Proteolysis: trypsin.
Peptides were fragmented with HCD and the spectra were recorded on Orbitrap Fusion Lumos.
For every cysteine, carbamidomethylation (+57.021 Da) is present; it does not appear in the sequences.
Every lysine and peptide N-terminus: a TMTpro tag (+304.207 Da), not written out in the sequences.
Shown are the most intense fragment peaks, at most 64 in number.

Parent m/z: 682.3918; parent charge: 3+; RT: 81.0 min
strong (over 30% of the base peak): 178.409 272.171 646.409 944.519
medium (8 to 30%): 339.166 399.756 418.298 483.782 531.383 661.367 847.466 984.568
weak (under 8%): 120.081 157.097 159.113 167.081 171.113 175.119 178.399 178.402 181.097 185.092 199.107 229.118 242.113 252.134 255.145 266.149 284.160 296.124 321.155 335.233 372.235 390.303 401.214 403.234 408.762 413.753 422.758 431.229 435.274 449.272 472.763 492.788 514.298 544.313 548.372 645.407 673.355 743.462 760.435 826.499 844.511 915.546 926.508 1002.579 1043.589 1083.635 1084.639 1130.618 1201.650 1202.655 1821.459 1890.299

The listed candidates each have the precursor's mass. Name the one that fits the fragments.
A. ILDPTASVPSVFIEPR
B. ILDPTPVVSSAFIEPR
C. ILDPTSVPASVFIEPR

Best fit: A

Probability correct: 99%
Peak labels: imm F = 120.081; internal PS-CO = 157.097; internal PS-H2O = 167.081; internal PT-CO = 171.113; y(1) = 175.119; internal PT-H2O = 181.097; internal PS = 185.092; internal PT = 199.107; internal LD = 229.118; y(2)-NH3 = 255.145; internal SVP-H2O = 266.149; y(2) = 272.171; internal SVP = 284.160; a(1) = 390.303; y(3) = 401.214; b(1) = 418.298; internal PSVF = 431.229; y(8)++ = 472.763; y(4) = 514.298; b(2) = 531.383; internal PSVFI = 544.313; b(3) = 646.409; y(5) = 661.367; internal PSVFIE = 673.355; b(4) = 743.462; y(6) = 760.435; b(5)-H2O = 826.499; b(5) = 844.511; y(7) = 847.466; b(6) = 915.546; y(8)-H2O = 926.508; y(8) = 944.519; b(7)-H2O = 984.568; b(7) = 1002.579; y(9) = 1043.589; b(8)-H2O = 1083.635; b(8)-H2O isotope = 1084.639; y(10) = 1130.618; y(11) = 1201.650; y(11) isotope = 1202.655